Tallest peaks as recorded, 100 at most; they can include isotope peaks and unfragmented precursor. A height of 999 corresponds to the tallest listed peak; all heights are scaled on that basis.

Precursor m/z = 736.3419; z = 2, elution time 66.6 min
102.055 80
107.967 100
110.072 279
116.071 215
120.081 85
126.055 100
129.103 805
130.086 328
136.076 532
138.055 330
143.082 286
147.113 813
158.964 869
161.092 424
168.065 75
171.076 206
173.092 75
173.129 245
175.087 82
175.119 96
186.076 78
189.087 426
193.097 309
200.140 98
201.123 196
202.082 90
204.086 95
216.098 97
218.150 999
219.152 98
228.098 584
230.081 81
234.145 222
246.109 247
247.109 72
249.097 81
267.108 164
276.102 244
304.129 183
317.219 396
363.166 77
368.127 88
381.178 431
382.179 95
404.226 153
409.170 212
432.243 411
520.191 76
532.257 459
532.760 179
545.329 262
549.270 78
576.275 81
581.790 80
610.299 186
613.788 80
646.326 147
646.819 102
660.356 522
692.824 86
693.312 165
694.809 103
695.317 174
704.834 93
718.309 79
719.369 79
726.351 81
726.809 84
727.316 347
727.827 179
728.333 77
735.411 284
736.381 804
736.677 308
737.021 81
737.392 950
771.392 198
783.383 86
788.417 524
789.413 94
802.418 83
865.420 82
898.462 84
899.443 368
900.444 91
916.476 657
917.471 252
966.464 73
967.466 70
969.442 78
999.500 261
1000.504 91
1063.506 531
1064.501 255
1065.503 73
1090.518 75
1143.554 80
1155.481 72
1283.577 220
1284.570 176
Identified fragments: y1-H2O 129.103; y1-NH3 130.086; imm. Y 136.076; y1 147.113; a2 161.092; b2-H2O 171.076; b2 189.087; y2-H2O 200.140; y2-NH3 201.123; y2 218.150; y2 isotope 219.152; b3-H2O 228.098; b3 246.109; int M(+15.99)Q 276.102; y3 317.219; int GYM(+15.99) 368.127; a4 381.178; a4 isotope 382.179; b4 409.170; y4 432.243; y9^2 532.257; y9^2 isotope 532.760; y5 545.329; y10-CH4SO^2 581.790; y10^2 613.788; y6 660.356; y12^2 692.824; precursor-NH3^2 727.827; precursor-NH3^2 isotope 728.333; y7-NH3 771.392; y7 788.417; y8-H2O 898.462; y8-NH3 899.443; y8-NH3 isotope 900.444; y8 916.476; y8 isotope 917.471; y9 1063.506; y9 isotope 1064.501; y9 2nd isotope 1065.503; y11 1283.577; y11 isotope 1284.570
Rank 1: STGYM(+15.99)QQDLDVAK
Est. probability: 0.99
Competing matches: none in contention
Formula: C61H98N16O24S
Monoisotopic mass: 1470.6661 Da
Precursor mass error: +2.2 ppm
Species: Homo sapiens

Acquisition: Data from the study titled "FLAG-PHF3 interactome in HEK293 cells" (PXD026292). Material from Homo sapiens was analysed. Conditions of this sample: strain: HEK293T; material: cells (anti-FLAG immunoprecipitate); time: 48 h after transfection. The digestion used trypsin. Data were collected with HCD fragmentation on Q Exactive.